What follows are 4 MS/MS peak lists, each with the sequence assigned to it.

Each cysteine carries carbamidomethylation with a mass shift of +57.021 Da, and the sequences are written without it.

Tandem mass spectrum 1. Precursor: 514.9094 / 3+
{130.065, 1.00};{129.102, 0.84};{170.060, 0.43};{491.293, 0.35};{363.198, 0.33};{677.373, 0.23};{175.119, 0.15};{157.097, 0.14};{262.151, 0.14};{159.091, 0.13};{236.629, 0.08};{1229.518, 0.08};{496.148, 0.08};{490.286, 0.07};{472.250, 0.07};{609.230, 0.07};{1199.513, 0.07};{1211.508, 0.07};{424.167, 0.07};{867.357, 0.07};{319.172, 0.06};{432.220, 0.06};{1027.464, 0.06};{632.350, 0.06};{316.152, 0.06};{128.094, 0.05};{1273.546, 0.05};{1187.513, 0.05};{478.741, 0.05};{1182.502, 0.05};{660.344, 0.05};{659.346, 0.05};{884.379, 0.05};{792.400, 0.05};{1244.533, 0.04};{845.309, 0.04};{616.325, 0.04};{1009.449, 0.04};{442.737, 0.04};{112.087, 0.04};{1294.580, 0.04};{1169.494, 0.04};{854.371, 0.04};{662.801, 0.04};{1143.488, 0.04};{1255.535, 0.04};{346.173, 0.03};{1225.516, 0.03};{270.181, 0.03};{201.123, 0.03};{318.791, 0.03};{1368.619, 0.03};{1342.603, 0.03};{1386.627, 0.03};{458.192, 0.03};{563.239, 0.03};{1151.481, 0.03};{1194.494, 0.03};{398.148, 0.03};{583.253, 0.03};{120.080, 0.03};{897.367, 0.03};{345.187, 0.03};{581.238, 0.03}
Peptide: GVISDILDWKTSR + an iron(III) ion in place of three protons (+52.911 Da) (site open) - highly likely
Measured neutral mass: 1541.706 Da
Fragment annotation:
{130.065, 1.00} <?>;{129.102, 0.84} <a2>;{170.060, 0.43} <?>;{491.293, 0.35} <y4>;{363.198, 0.33} <y3>;{677.373, 0.23} <y5>;{175.119, 0.15} <y1>;{157.097, 0.14} <b2>;{262.151, 0.14} <y2>;{159.091, 0.13} <immonium W>;{236.629, 0.08} <?>;{1229.518, 0.08} <?>;{496.148, 0.08} <?>;{490.286, 0.07} <?>;{472.250, 0.07} <?>;{609.230, 0.07} <?>;{1199.513, 0.07} <?>;{1211.508, 0.07} <?>;{424.167, 0.07} <?>;{867.357, 0.07} <?>;{319.172, 0.06} <?>;{432.220, 0.06} <?>;{1027.464, 0.06} <?>;{632.350, 0.06} <?>;{316.152, 0.06} <?>;{128.094, 0.05} <?>;{1273.546, 0.05} <y10>;{1187.513, 0.05} <?>;{478.741, 0.05} <?>;{1182.502, 0.05} <?>;{660.344, 0.05} <y5-NH3>;{659.346, 0.05} <?>;{884.379, 0.05} <?>;{792.400, 0.05} <y6>;{1244.533, 0.04} <?>;{845.309, 0.04} <?>;{616.325, 0.04} <?>;{1009.449, 0.04} <?>;{442.737, 0.04} <?>;{112.087, 0.04} <immonium R-NH3>;{1294.580, 0.04} <?>;{1169.494, 0.04} <?>;{854.371, 0.04} <?>;{662.801, 0.04} <?>;{1143.488, 0.04} <?>;{1255.535, 0.04} <y10-H2O>;{346.173, 0.03} <y3-NH3>;{1225.516, 0.03} <?>;{270.181, 0.03} <b3>;{201.123, 0.03} <int(IS)>;{318.791, 0.03} <?>;{1368.619, 0.03} <?>;{1342.603, 0.03} <?>;{1386.627, 0.03} <y11>;{458.192, 0.03} <?>;{563.239, 0.03} <?>;{1151.481, 0.03} <?>;{1194.494, 0.03} <?>;{398.148, 0.03} <?>;{583.253, 0.03} <?>;{120.080, 0.03} <?>;{897.367, 0.03} <?>;{345.187, 0.03} <y3-H2O>;{581.238, 0.03} <?>

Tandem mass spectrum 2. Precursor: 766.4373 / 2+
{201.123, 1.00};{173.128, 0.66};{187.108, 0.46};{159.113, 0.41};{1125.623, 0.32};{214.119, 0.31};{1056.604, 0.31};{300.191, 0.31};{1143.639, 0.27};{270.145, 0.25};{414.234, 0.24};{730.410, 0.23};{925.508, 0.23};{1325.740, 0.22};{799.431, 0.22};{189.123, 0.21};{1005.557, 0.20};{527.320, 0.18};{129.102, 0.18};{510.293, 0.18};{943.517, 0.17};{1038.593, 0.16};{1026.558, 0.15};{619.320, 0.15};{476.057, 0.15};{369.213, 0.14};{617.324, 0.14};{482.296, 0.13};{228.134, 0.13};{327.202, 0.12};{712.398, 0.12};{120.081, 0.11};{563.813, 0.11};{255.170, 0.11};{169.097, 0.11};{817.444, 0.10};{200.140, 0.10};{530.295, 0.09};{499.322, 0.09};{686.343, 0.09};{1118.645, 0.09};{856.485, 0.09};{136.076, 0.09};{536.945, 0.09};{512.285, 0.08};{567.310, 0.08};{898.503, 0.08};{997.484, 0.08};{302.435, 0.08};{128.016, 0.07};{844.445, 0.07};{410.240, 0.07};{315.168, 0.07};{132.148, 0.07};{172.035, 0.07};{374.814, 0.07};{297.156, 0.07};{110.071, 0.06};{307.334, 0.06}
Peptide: SLVNLGGSKSISISVA - almost certain
Modified residues: none
Error: -1.1 ppm
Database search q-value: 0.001
Measured neutral mass: 1530.860 Da
Peptide ends: one end was not made by the enzyme
Fragment annotation:
{201.123, 1.00} <b2>;{173.128, 0.66} <a2>;{187.108, 0.46} <int(SV)>;{159.113, 0.41} <int(SV-CO)>;{1125.623, 0.32} <b12-H2O>;{214.119, 0.31} <int(VN)>;{1056.604, 0.31} <b11>;{300.191, 0.31} <b3>;{1143.639, 0.27} <b12>;{270.145, 0.25} <?>;{414.234, 0.24} <b4>;{730.410, 0.23} <?>;{925.508, 0.23} <b10-H2O>;{1325.740, 0.22} <b14-H2O>;{799.431, 0.22} <?>;{189.123, 0.21} <y2>;{1005.557, 0.20} <y11>;{527.320, 0.18} <b5>;{129.102, 0.18} <?>;{510.293, 0.18} <b5-NH3>;{943.517, 0.17} <b10>;{1038.593, 0.16} <b11-H2O>;{1026.558, 0.15} <?>;{619.320, 0.15} <?>;{476.057, 0.15} <?>;{369.213, 0.14} <?>;{617.324, 0.14} <?>;{482.296, 0.13} <?>;{228.134, 0.13} <int(NL)>;{327.202, 0.12} <int(LVN)>;{712.398, 0.12} <?>;{120.081, 0.11} <?>;{563.813, 0.11} <b12-NH3++>;{255.170, 0.11} <?>;{169.097, 0.11} <int(SV-H2O)>;{817.444, 0.10} <?>;{200.140, 0.10} <int(NL-CO)>;{530.295, 0.09} <?>;{499.322, 0.09} <a5>;{686.343, 0.09} <?>;{1118.645, 0.09} <y12>;{856.485, 0.09} <b9>;{136.076, 0.09} <?>;{536.945, 0.09} <?>;{512.285, 0.08} <?>;{567.310, 0.08} <b6-NH3>;{898.503, 0.08} <?>;{997.484, 0.08} <?>;{302.435, 0.08} <?>;{128.016, 0.07} <?>;{844.445, 0.07} <?>;{410.240, 0.07} <?>;{315.168, 0.07} <int(LGGS)>;{132.148, 0.07} <?>;{172.035, 0.07} <?>;{374.814, 0.07} <?>;{297.156, 0.07} <?>;{110.071, 0.06} <?>;{307.334, 0.06} <?>

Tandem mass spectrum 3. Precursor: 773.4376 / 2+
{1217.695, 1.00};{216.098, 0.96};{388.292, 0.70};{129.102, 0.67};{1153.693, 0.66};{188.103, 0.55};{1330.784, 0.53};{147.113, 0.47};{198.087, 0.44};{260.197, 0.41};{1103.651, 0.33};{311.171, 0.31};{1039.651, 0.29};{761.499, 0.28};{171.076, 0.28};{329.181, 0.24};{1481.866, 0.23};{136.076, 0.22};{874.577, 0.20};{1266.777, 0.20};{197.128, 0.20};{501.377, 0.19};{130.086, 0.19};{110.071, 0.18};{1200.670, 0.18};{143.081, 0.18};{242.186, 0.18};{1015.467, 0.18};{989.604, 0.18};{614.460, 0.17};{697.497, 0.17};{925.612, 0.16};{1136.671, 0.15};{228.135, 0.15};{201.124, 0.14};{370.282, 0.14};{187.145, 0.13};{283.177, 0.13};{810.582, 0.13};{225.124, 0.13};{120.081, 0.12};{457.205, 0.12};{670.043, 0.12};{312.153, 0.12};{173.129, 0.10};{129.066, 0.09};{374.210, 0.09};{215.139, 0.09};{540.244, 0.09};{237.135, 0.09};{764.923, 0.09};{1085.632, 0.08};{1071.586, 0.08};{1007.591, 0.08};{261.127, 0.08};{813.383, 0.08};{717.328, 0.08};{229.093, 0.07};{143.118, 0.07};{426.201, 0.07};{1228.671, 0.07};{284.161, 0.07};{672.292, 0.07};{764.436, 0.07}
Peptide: NTLNNDIM[+15.9949]LIKLK - almost certain
Modified residues: oxidation on M8
Error: +0.7 ppm
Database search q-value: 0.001
Measured neutral mass: 1544.861 Da
Peptide ends: one end was not made by the enzyme
Fragment annotation:
{1217.695, 1.00} <y10>;{216.098, 0.96} <b2>;{388.292, 0.70} <y3>;{129.102, 0.67} <y1-H2O>;{1153.693, 0.66} <y10-CH4SO>;{188.103, 0.55} <a2>;{1330.784, 0.53} <y11>;{147.113, 0.47} <y1>;{198.087, 0.44} <b2-H2O>;{260.197, 0.41} <y2>;{1103.651, 0.33} <y9>;{311.171, 0.31} <b3-H2O>;{1039.651, 0.29} <y9-CH4SO>;{761.499, 0.28} <y6>;{171.076, 0.28} <?>;{329.181, 0.24} <b3>;{1481.866, 0.23} <?>;{136.076, 0.22} <?>;{874.577, 0.20} <y7>;{1266.777, 0.20} <y11-CH4SO>;{197.128, 0.20} <int(TL-H2O)>;{501.377, 0.19} <y4>;{130.086, 0.19} <y1-NH3>;{110.071, 0.18} <?>;{1200.670, 0.18} <y10-NH3>;{143.081, 0.18} <?>;{242.186, 0.18} <y2-H2O>;{1015.467, 0.18} <?>;{989.604, 0.18} <y8>;{614.460, 0.17} <y5>;{697.497, 0.17} <y6-CH4SO>;{925.612, 0.16} <y8-CH4SO>;{1136.671, 0.15} <?>;{228.135, 0.15} <int(LN)>;{201.124, 0.14} <?>;{370.282, 0.14} <y3-H2O>;{187.145, 0.13} <int(TL-CO)>;{283.177, 0.13} <?>;{810.582, 0.13} <y7-CH4SO>;{225.124, 0.13} <?>;{120.081, 0.12} <?>;{457.205, 0.12} <int(LNND)>;{670.043, 0.12} <?>;{312.153, 0.12} <b3-NH3>;{173.129, 0.10} <?>;{129.066, 0.09} <?>;{374.210, 0.09} <int(IM[+15.9949]L)>;{215.139, 0.09} <int(TL)>;{540.244, 0.09} <b5-NH3>;{237.135, 0.09} <?>;{764.923, 0.09} <precursor-NH3++>;{1085.632, 0.08} <y9-H2O>;{1071.586, 0.08} <?>;{1007.591, 0.08} <?>;{261.127, 0.08} <int(IM[+15.9949])>;{813.383, 0.08} <?>;{717.328, 0.08} <?>;{229.093, 0.07} <int(NN)>;{143.118, 0.07} <?>;{426.201, 0.07} <b4-NH3>;{1228.671, 0.07} <?>;{284.161, 0.07} <?>;{672.292, 0.07} <b6>;{764.436, 0.07} <precursor-H2O++>

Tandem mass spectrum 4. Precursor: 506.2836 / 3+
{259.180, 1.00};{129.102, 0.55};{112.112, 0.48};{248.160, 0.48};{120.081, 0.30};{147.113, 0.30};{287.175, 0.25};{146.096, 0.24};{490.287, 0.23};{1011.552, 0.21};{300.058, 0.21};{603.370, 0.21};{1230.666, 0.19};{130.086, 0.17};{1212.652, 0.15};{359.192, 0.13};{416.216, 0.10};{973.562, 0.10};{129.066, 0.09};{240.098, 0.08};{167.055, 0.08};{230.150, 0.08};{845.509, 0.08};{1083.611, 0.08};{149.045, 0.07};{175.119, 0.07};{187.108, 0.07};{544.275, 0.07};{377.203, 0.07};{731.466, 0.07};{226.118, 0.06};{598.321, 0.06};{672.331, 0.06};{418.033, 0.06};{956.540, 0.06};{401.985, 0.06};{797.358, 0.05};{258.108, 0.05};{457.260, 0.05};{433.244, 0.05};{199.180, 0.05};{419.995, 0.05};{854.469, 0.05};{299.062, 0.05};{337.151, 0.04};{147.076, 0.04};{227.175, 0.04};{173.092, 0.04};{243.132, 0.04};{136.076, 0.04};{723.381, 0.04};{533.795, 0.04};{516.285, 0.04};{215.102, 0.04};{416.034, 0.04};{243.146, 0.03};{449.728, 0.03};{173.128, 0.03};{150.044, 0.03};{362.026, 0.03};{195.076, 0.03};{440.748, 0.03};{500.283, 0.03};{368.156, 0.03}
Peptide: [+26.0157]-FLEQQNKLLETK - highly likely
Modified residues: an acetaldehyde adduct on the N-terminus
Error: -0.5 ppm
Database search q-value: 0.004
Measured neutral mass: 1515.829 Da
Fragment annotation:
{259.180, 1.00} <a2>;{129.102, 0.55} <y1-H2O>;{112.112, 0.48} <?>;{248.160, 0.48} <y2>;{120.081, 0.30} <immonium F>;{147.113, 0.30} <y1>;{287.175, 0.25} <b2>;{146.096, 0.24} <a1>;{490.287, 0.23} <y4>;{1011.552, 0.21} <?>;{300.058, 0.21} <?>;{603.370, 0.21} <y5>;{1230.666, 0.19} <y10>;{130.086, 0.17} <y1-NH3>;{1212.652, 0.15} <y10-H2O>;{359.192, 0.13} <y3-H2O>;{416.216, 0.10} <b3>;{973.562, 0.10} <y8>;{129.066, 0.09} <?>;{240.098, 0.08} <int(EQ-H2O)>;{167.055, 0.08} <?>;{230.150, 0.08} <y2-H2O>;{845.509, 0.08} <y7>;{1083.611, 0.08} <y9-H2O>;{149.045, 0.07} <?>;{175.119, 0.07} <?>;{187.108, 0.07} <?>;{544.275, 0.07} <b4>;{377.203, 0.07} <y3>;{731.466, 0.07} <y6>;{226.118, 0.06} <?>;{598.321, 0.06} <?>;{672.331, 0.06} <b5>;{418.033, 0.06} <?>;{956.540, 0.06} <y8-NH3>;{401.985, 0.06} <?>;{797.358, 0.05} <?>;{258.108, 0.05} <int(EQ)>;{457.260, 0.05} <?>;{433.244, 0.05} <?>;{199.180, 0.05} <int(LL-CO)>;{419.995, 0.05} <?>;{854.469, 0.05} <?>;{299.062, 0.05} <?>;{337.151, 0.04} <?>;{147.076, 0.04} <?>;{227.175, 0.04} <int(LL)>;{173.092, 0.04} <?>;{243.132, 0.04} <int(LE)>;{136.076, 0.04} <?>;{723.381, 0.04} <?>;{533.795, 0.04} <?>;{516.285, 0.04} <?>;{215.102, 0.04} <?>;{416.034, 0.04} <?>;{243.146, 0.03} <int(NK)>;{449.728, 0.03} <?>;{173.128, 0.03} <?>;{150.044, 0.03} <?>;{362.026, 0.03} <?>;{195.076, 0.03} <?>;{440.748, 0.03} <?>;{500.283, 0.03} <precursor-H2O+++>;{368.156, 0.03} <?>

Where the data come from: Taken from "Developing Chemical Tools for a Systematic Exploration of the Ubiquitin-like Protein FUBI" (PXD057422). The biological source of the sample is Homo sapiens. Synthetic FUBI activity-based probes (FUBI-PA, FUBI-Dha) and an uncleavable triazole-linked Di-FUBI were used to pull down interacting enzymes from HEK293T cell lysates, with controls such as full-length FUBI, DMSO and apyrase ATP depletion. Enzyme: trypsin. Instrument for these spectra: Orbitrap Exploris 480. Multiply charged fragments may be listed at their singly charged m/z, since the data were charge-deconvoluted.